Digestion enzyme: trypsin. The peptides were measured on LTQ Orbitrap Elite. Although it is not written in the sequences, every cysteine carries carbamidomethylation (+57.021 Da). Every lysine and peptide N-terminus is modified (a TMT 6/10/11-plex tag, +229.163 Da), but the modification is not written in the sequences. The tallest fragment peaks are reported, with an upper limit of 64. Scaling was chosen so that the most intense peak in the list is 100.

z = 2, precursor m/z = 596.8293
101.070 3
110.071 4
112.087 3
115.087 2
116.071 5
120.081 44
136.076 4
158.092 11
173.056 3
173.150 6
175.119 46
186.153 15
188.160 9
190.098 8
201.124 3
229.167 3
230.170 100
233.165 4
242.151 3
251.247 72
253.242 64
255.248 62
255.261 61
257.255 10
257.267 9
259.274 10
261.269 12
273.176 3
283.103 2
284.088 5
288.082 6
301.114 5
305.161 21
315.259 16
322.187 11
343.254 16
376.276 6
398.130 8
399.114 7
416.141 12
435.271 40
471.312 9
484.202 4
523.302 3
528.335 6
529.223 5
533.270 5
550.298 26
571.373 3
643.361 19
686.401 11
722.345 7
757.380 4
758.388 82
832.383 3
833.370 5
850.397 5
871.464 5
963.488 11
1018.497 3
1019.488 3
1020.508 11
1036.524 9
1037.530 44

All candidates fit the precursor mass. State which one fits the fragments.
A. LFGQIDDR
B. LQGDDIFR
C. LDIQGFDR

Choose B, LQGDDIFR. Matches (b and y ions) = 3 for A, 12 for B and 4 for C.

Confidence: very high, 99%
Peak labels: 101.070 -> immonium Q, 112.087 -> immonium R-NH3, 120.081 -> immonium F, 158.092 -> y1-NH3, 175.119 -> y1, 230.170 -> tag ion, 288.082 -> int GDD, 301.114 -> int QGD, 305.161 -> y2-NH3, 315.259 -> a1, 322.187 -> y2, 343.254 -> b1, 416.141 -> int QGDD, 435.271 -> y3, 471.312 -> b2, 528.335 -> b3, 533.270 -> y4-NH3, 550.298 -> y4, 643.361 -> b4, 722.345 -> y6, 758.388 -> b5, 833.370 -> y7-NH3, 850.397 -> y7, 871.464 -> b6